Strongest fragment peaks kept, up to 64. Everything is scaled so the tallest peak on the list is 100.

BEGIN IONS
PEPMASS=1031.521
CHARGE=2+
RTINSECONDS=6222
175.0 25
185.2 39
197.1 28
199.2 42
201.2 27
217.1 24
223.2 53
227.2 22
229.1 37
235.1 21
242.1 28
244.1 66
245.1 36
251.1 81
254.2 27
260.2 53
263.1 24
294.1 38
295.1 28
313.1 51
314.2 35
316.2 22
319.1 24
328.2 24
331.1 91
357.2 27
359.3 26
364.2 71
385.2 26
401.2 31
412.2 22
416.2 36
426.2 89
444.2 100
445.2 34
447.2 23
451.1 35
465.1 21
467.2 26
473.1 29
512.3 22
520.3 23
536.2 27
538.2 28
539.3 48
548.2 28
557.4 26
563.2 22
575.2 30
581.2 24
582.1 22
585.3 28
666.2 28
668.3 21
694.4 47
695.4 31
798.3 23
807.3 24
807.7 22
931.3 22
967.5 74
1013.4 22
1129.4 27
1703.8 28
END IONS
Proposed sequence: SDKIIHLTDDSFDTDVLK (confidence 0.99)
Modified residues: none | Bonds covered: 8 of 17 | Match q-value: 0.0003 | Precursor neutral mass: 2061.027 Da | Order taken from the database: S1-K3, L7-D9, D10-D13, T14-D15, L17-K18
Ion assignments:
- 175.0: a2
- 242.1: y2-H2O
- 260.2: y2
- 313.1: b3-H2O
- 331.1: b3
- 359.3: y3
- 416.2: a4
- 426.2: b4-H2O
- 444.2: b4
- 445.2: b4+i
- 512.3: b9^2
- 520.3: y9^2
- 539.3: b5-H2O
- 557.4: b5
- 575.2: y5
- 694.4: b6
- 1703.8: b15

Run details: In terms of species, the sample is from Escherichia coli. Recorded for this sample: material: cells. For digestion, trypsin was used. Note that the instrument was Orbitrap Fusion Lumos. Fragment masses are of low resolution, good to about 0.5 m/z.